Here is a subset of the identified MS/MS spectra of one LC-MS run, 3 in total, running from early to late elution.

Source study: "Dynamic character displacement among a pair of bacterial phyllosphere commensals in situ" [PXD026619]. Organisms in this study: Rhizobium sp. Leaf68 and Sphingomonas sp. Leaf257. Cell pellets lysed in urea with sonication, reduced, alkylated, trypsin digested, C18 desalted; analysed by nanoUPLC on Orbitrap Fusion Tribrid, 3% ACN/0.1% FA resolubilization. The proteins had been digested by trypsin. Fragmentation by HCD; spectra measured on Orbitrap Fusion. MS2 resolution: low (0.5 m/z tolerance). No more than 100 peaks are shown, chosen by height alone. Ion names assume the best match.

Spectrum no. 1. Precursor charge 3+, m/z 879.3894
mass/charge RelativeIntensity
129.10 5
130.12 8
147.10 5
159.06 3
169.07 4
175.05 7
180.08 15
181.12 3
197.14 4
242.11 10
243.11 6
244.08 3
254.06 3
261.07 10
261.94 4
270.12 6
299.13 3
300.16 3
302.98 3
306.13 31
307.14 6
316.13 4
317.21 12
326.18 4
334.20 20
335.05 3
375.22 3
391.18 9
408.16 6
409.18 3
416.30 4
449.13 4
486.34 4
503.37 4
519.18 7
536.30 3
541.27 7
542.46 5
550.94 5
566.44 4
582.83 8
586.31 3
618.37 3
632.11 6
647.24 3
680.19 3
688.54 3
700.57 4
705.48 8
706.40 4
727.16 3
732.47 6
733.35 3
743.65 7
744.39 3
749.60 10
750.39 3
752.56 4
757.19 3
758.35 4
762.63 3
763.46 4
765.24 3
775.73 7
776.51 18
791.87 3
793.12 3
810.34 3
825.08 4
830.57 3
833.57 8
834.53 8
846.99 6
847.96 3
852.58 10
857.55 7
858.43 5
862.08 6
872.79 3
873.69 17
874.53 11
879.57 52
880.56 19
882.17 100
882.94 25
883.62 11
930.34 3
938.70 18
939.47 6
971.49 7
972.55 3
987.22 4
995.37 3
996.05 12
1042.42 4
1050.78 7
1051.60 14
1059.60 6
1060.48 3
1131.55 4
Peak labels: 147.10 [y1] | 317.21 [y3] | 416.30 [y4] | 503.37 [y5] | 705.48 [y7] | 1131.55 [y10] | 732.47 [y13²⁺] | 882.17 [y16²⁺] | 938.70 [y17²⁺] | 749.60 [y20³⁺] | 334.20 [b2] | 391.18 [b3] | 519.18 [b4] | 647.24 [b5] | 130.12 [y1-NH3] | 316.13 [b2-H2O] | 306.13 [a2] | 833.57 [y15²⁺ or b14²⁺] | 706.40 [y7 isotope]
First choice: M[+15.9949]WGQQNLPDSSNMC[+57.0215]HETTSVGLK
Confidence: secure, 98%
Competing matches: none
Modifications: oxidation on M1 and carbamidomethylation on C14
Precursor mass error: -0.1 ppm
Share of listed intensity explained: 34%
Bond coverage: 13 of 22

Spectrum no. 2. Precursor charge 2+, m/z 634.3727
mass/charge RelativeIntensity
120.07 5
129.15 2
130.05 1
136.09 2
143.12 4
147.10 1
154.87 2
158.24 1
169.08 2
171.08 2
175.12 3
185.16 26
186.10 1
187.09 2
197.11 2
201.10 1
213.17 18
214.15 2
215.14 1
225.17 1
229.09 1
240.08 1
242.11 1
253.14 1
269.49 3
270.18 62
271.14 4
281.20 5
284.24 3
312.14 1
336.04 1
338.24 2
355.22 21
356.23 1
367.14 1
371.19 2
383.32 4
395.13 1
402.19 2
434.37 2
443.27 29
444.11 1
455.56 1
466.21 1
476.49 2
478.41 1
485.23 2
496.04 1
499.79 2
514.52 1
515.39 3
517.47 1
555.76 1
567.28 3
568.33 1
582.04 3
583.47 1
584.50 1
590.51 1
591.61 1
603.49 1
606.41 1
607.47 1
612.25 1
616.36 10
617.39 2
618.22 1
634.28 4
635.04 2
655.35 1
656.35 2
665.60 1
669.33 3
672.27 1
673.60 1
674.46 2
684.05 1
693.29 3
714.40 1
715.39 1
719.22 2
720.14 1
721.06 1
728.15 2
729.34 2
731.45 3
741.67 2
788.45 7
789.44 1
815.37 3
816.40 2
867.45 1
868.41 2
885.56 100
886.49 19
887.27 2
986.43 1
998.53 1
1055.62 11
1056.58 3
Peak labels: 175.12 [y1] | 402.19 [y3] | 515.39 [y4] | 616.36 [y5] | 731.45 [y6] | 788.45 [y7] | 885.56 [y8] | 443.27 [y8²⁺] | 1055.62 [y10] | 213.17 [b2] | 270.18 [b3] | 383.32 [b4] | 868.41 [y8-NH3] | 185.16 [a2] | 355.22 [a4] | 617.39 [y5 isotope] | 789.44 [y7 isotope] | 886.49 [y8 isotope] | 1056.58 [y10 isotope]
First choice: VIGLPGDTLQVR
Confidence: secure, 99%
Competing matches: none
Modifications: none
Precursor mass error: +1.0 ppm
Share of listed intensity explained: 70%
Bond coverage: 9 of 11
From protein: Signal peptidase I (lepB, A0ABU5LV37)

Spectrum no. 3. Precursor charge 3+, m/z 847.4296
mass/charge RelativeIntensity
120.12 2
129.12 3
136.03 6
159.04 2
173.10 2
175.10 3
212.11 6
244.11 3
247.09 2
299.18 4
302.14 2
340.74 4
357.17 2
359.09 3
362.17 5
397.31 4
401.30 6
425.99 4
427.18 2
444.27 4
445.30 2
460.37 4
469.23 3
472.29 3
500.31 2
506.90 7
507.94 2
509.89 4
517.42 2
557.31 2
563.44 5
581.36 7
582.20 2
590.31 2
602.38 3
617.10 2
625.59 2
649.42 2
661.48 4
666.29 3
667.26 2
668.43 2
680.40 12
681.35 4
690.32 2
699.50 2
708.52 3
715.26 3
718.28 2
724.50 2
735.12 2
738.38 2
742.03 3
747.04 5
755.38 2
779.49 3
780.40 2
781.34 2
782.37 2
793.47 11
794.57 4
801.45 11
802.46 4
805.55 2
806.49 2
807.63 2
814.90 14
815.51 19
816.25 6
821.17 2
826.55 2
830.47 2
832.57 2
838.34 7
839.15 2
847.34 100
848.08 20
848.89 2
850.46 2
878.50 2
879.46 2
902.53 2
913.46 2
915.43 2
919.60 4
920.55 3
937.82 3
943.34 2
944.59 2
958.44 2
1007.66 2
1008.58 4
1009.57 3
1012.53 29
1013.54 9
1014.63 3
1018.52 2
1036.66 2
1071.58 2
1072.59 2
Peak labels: 175.10 [y1] | 590.31 [y6] | 801.45 [y8] | 401.30 [y8²⁺] | 915.43 [y9] | 1012.53 [y10] | 506.90 [y10²⁺] | 1072.59 [y21²⁺] | 581.36 [b6] | 680.40 [b7] | 340.74 [b7²⁺] | 793.47 [b8] | 850.46 [b9] | 425.99 [b9²⁺] | 469.23 [b10²⁺] | 1036.66 [b11] | 708.52 [b14²⁺] | 832.57 [b9-H2O] | 699.50 [b14-H2O²⁺] | 1008.58 [a11] | 136.03 [imm Y] | 582.20 [b6 isotope] | 681.35 [b7 isotope] | 794.57 [b8 isotope] | 1013.54 [y10 isotope]
First choice: HGDSAIVIGSVDYTLPNPNGGTVTR
Confidence: secure, 99%
Competing matches: none
Modifications: none
Precursor mass error: +0.1 ppm
Share of listed intensity explained: 29%
Bond coverage: 13 of 24
From protein: DUF4440 domain-containing protein (SB4_18675, A0A147IJ51)